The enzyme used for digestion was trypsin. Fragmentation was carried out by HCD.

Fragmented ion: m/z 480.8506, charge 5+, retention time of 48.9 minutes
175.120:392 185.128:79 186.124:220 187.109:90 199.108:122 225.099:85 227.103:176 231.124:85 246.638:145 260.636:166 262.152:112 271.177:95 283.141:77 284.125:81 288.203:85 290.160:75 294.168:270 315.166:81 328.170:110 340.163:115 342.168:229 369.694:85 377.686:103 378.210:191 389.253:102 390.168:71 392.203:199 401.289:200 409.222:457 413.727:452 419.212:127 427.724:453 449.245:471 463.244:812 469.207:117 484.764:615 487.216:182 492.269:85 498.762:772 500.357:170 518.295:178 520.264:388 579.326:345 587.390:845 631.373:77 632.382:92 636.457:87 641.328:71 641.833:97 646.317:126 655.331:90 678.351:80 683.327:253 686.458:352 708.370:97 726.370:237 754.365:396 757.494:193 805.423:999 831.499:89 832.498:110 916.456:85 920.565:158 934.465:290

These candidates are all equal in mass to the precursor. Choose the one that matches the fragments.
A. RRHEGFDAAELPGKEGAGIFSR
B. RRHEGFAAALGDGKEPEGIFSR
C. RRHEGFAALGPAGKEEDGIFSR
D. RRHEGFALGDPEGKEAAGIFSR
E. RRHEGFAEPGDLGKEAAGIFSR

(B)
The matched b and y ions number 6 for A, 14 for B, 8 for C, 8 for D and 8 for E.

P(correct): 0.99
Matched peaks: 805.423: y7; 463.244: b8^2; 498.762: b9^2; 409.222: y3; 427.724: b7^2; 175.120: y1; 579.326: y5; 934.465: y8; 392.203: b6^2; 419.212: b7-17^2; 646.317: y12^2; 262.152: y2; 708.370: y6; 641.833: b12^2 isotope; 916.456: y8-18; 315.166: int GKE; 284.125: int PEG; 290.160: b4^2; 641.328: b12^2